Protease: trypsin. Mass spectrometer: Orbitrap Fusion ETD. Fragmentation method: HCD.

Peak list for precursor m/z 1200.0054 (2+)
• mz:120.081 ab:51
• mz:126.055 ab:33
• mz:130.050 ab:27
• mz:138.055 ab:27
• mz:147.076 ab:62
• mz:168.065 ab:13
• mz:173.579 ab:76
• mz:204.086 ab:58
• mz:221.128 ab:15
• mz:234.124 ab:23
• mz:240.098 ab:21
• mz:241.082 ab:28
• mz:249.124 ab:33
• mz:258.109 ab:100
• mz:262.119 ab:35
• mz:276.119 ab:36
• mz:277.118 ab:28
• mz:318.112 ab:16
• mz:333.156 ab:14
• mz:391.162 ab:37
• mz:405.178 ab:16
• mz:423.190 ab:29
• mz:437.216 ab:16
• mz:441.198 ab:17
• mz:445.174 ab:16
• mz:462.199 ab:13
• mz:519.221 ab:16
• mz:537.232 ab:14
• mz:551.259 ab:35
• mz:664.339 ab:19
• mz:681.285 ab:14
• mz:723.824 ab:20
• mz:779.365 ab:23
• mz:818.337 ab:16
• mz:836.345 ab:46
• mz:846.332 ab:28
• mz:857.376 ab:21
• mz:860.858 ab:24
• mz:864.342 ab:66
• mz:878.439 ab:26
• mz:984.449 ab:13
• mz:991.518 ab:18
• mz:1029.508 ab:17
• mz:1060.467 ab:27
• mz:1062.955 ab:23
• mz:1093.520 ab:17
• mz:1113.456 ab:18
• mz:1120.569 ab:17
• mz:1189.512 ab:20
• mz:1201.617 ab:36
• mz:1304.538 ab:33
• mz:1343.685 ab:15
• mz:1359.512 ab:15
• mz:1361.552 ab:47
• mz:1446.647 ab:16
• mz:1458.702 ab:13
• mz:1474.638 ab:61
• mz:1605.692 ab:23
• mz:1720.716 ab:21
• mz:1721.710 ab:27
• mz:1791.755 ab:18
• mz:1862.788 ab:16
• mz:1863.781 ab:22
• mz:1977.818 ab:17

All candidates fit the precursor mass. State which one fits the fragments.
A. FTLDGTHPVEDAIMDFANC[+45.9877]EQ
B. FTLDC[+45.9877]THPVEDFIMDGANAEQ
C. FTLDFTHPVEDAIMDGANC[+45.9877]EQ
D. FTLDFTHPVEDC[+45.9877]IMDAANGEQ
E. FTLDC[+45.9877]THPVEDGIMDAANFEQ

E fits best. Matched b and y ion counts: 3 for A, 7 for B, 3 for C, 3 for D and 17 for E.

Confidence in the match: 99%
Peak annotations: 120.081 [imm. F]; 130.050 [y1-NH3]; 147.076 [y1]; 221.128 [a2]; 234.124 [NF-CO internal]; 249.124 [b2]; 258.109 [y2-H2O]; 262.119 [NF internal]; 276.119 [y2]; 277.118 [FE internal]; 318.112 [MDA internal]; 333.156 [ANF internal]; 391.162 [NFE internal]; 405.178 [y3-H2O]; 423.190 [y3]; 441.198 [PVED internal]; 462.199 [ANFE internal]; 519.221 [y4-H2O]; 537.232 [y4]; 681.285 [b12²⁺]; 836.345 [a7]; 846.332 [b7-H2O]; 860.858 [b15²⁺]; 864.342 [b7]; 1060.467 [b9]; 1189.512 [b10]; 1304.538 [b11]; 1361.552 [b12]; 1446.647 [a13]; 1474.638 [b13]; 1605.692 [b14]; 1720.716 [b15]; 1721.710 [b15 isotope]; 1791.755 [b16]; 1862.788 [b17]; 1863.781 [b17 isotope]